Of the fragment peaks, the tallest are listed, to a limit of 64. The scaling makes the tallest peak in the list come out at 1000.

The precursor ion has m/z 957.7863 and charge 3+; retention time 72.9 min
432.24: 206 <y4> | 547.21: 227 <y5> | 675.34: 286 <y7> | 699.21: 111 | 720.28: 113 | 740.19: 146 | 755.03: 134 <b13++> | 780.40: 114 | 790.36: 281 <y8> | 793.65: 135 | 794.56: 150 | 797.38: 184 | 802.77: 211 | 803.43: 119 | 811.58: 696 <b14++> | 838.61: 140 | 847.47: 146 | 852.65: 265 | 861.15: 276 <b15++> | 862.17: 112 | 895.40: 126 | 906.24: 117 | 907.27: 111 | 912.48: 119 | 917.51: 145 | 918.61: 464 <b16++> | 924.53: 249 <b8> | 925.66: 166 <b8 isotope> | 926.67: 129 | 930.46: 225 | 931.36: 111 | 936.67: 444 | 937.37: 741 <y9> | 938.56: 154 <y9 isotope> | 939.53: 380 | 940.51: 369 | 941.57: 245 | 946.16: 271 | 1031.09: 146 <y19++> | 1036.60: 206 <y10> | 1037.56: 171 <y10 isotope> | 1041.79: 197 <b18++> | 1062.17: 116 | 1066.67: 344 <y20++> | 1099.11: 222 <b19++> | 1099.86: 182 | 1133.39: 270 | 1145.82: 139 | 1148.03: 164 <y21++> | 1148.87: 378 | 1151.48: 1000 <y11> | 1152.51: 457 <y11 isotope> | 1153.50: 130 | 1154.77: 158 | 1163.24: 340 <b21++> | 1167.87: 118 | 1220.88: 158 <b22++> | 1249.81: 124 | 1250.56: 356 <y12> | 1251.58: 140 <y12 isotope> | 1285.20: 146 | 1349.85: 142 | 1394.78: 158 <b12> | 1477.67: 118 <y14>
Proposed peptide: SFNDLYALKDQVNLVDVM[Oxidation]DGAN[Deamidated]GAER
ID confidence: very strong
Modifications: oxidation on M18 and deamidation on N22 | Formula: C122H191N33O45S | Calculated mass: 2870.3393 Da | Precursor mass error: -0.8 ppm | Intensity explained: 55% | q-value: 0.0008 | Organism: Butyrivibrio fibrisolvens | Precursor neutral mass: 2870.337 Da

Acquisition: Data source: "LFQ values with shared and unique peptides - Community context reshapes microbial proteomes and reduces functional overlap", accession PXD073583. Proteins were proteolysed with trypsin. Fragment ions were generated by CID. Expect fragment mass errors of up to 0.5 m/z.